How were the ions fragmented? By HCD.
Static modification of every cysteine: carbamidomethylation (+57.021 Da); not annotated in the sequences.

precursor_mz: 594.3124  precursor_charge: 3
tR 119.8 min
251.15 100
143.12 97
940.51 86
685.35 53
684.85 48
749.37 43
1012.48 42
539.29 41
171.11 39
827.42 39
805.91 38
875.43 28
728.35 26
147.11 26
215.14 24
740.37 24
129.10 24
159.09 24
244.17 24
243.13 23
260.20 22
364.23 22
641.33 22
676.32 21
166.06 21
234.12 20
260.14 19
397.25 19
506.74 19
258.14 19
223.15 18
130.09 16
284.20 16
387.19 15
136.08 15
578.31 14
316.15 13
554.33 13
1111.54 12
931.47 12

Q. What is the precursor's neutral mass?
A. Mass (neutral) 1779.915 Da, computed as (m/z − 1.00728) × 3.

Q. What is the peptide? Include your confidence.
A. GLLESGLVHFSEDHIK (prob. 0.99)

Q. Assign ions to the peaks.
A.
| m/z | ion |
|---|---|
| 129.10 | y1-H2O |
| 130.09 | y1-NH3 |
| 143.12 | a2 |
| 147.11 | y1 |
| 171.11 | b2 |
| 215.14 | internal LE-CO |
| 223.15 | internal HI-CO |
| 243.13 | internal LE |
| 251.15 | internal HI |
| 258.14 | internal SGL |
| 260.20 | y2 |
| 284.20 | b3 |
| 387.19 | internal LESG |
| 397.25 | y3 |
| 506.74 | y8++ |
| 684.85 | y12++ |
| 685.35 | y12++ isotope |
| 728.35 | y6 |
| 740.37 | y13-H2O++ |
| 749.37 | y13++ |
| 805.91 | y14++ |
| 875.43 | y7 |
| 1012.48 | y8 |
| 1111.54 | y9 |